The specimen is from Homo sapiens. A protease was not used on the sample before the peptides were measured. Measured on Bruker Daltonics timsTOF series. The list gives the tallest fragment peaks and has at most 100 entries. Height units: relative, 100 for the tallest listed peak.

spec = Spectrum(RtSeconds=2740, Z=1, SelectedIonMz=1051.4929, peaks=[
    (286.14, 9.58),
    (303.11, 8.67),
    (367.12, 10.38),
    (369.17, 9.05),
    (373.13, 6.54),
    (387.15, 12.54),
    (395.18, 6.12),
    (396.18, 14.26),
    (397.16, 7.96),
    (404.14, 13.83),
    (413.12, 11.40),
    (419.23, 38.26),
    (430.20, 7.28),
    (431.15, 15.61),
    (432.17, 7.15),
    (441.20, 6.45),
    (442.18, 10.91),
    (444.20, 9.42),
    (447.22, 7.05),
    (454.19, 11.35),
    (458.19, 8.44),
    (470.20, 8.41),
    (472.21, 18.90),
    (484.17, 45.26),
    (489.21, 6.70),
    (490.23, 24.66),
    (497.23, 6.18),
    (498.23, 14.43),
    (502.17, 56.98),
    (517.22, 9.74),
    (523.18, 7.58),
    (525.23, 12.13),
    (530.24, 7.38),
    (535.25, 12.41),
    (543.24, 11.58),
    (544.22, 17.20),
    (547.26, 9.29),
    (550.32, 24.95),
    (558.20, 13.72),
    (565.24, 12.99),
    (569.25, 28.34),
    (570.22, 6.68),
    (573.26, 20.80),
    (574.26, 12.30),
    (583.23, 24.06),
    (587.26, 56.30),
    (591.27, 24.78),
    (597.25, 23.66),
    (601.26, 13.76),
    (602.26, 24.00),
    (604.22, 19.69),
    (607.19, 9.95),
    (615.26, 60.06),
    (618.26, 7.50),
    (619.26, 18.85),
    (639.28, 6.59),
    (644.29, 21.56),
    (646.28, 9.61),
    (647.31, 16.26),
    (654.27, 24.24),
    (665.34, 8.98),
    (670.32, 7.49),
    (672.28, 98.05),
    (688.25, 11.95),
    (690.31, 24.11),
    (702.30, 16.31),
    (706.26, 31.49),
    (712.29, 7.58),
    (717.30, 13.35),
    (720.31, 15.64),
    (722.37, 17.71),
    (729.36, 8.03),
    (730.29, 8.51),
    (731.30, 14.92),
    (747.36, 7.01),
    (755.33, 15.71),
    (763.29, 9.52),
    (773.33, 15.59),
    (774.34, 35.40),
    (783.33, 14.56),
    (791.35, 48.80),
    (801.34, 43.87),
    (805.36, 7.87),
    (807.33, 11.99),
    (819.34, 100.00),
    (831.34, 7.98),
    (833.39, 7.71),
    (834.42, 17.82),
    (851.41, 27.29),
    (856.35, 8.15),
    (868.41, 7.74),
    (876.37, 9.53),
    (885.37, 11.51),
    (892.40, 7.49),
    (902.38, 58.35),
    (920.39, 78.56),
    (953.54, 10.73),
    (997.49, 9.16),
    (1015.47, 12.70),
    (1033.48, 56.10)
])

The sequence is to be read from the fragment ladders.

The 1+ precursor at m/z 1051.4929 corresponds to a neutral mass of 1050.486 Da.

The y series is read from the C-terminus and starts from water plus a proton (19.018):
y? 550.32: +531.30 = a gap, not read here
y? 665.34: +115.02 = D
y? 722.37: +57.03 = G
y? 851.41: +129.04 = E
Step from the final y ion to the whole peptide (MH+): 200.08 = maybe A + E; order not shown

b-ion ladder, read starting at the N-terminus, from a single proton (1.007):
b? 387.15: +386.14 = a gap, not read here
b? 502.17: +115.02 = D
b? 615.26: +113.09 = L/I
b? 672.28: +57.02 = G
b? 819.34: +147.06 = F
b? 920.39: +101.05 = T
What remains between the final b ion and the whole peptide (MH+, less water)? 113.09 = L/I

What the steps support is <200.08>EGDLGFTL; they leave the rest open. L is written for L/I.

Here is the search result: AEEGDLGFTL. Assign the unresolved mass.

Gap 200.08 -> AE (200.080)
The peptide's calculated mass is 1050.487 Da.

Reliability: high
Assignments:
y5: 550.32
y6 +D: 665.34
y7 +G: 722.37
y8 +E: 851.41
b4: 387.15
b5 +D: 502.17
b6 +L: 615.26
b7 +G: 672.28
b8 +F: 819.34
b9 +T: 920.39
y4-H2O: 419.23
y8-H2O: 833.39
b5-H2O: 484.17
b6-H2O: 597.25
b7-H2O: 654.27
b8-H2O: 801.34
b9-H2O: 902.38
a6: 587.26
a7: 644.29
a8: 791.35
a9: 892.40
p-H2O: 1033.48
int. GDL: 286.14